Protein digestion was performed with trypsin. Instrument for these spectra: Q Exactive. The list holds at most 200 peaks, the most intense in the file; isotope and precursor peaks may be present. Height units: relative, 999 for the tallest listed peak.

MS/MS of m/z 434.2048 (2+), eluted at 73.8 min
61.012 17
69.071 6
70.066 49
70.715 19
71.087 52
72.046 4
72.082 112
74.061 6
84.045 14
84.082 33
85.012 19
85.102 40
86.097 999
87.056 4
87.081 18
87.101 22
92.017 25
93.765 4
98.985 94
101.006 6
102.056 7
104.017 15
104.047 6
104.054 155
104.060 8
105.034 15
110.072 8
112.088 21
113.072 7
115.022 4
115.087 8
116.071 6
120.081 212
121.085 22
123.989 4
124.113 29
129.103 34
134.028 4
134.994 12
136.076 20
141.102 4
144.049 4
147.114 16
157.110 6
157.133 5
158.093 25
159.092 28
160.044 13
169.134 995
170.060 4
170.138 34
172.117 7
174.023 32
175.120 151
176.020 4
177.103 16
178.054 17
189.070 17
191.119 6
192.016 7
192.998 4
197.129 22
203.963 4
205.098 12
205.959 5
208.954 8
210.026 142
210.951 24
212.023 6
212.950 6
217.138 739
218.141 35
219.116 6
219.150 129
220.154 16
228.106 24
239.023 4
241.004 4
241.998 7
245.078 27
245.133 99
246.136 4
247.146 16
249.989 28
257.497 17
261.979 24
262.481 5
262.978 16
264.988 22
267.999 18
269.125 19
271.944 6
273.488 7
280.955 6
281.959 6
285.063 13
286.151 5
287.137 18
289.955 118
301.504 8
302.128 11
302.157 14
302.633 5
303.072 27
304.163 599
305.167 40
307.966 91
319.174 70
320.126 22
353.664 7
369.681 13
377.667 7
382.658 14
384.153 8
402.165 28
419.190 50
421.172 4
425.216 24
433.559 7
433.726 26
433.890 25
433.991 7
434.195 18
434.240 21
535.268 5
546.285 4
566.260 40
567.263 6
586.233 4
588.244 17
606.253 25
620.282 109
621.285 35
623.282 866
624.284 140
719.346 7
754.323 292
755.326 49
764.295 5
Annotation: 175.120 (y1 +R); 304.163 (y2 +E); 419.190 (y3 +D); 566.260 (y4 +F); 623.282 (y5 +G); 754.323 (y6 +M); 377.667 (y6++); 245.133 (b2 +LM); 302.157 (b3 +G); 157.110 (y1-H2O); 158.093 (y1-NH3); 286.151 (y2-H2O); 287.137 (y2-NH3); 402.165 (y3-NH3); 606.253 (y5-NH3); 217.138 (a2); 177.103 (GF-CO internal); 189.070 (MG internal); 205.098 (GF internal); 245.078 (DE internal); 320.126 (GFD internal); 84.045 (Imm-E-H2O); 86.097 (Imm-L/I); 102.056 (Imm-E); 104.054 (Imm-M); 112.088 (Imm-R-NH3); 120.081 (Imm-F); 87.101 (Imm-L/I iso1); 121.085 (Imm-F iso1); 218.141 (a2 iso1); 246.136 (b2 iso1); 305.167 (y2 iso1); 567.263 (y4 iso1); 624.284 (y5 iso1); 755.326 (y6 iso1)
Sequence: LMGFDER (firm, 99%)
Mods: none
Formula: C37H58N10O12S
Monoisotopic mass: 866.3956 Da
Residues whose order the peaks leave open: none